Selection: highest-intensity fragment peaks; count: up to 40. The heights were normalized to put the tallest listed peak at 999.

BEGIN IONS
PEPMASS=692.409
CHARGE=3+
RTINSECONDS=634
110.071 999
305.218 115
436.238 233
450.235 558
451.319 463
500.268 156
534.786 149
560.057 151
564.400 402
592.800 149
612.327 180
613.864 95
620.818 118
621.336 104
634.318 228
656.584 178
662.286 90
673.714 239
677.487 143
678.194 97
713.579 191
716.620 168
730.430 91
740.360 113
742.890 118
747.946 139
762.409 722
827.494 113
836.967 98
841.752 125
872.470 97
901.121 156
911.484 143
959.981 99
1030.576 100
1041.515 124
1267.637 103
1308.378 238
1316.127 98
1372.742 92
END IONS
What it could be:
1) [+304.2071]-AWEAHLGDTLIIK[+304.2071] (firm, 99%)
Mods: a TMTpro tag on the N-terminus and a TMTpro tag on K13; Formula: C84[13C]14H157N19[15N]4O25; Explained intensity: 47%; Source protein: Amphoterin-induced protein 1 (AMIGO1, Q86WK6); Protein positions: 277-289; Taxon: Homo sapiens; Observed mass: 2074.205 Da; Order taken from the database: A1-A4, L6-D8, T9-L10
Peak annotations: 110.07 (imm. H) | 762.41 (b4) | 450.24 (b5++) | 451.32 (y1) | 564.40 (y2) | 634.32 (b9-H2O++) | 592.80 (b8++) | 677.49 (y3) | 1267.64 (b9-H2O)

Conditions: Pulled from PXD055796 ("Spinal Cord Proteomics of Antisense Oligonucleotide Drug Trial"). The sample was prepared from Homo sapiens. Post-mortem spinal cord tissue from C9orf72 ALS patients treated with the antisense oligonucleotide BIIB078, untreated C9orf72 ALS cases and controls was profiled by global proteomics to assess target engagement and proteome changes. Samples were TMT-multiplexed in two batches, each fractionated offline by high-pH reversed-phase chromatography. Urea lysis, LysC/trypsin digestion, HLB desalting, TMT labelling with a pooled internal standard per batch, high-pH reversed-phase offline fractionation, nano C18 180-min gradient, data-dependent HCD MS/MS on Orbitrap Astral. Sample conditions: run type: fraction series; material: spinal cord tissue; extract: high-pH reversed-phase peptide fraction; fraction: 05. Digested with trypsin. Instrument and fragmentation method: Orbitrap Astral, HCD.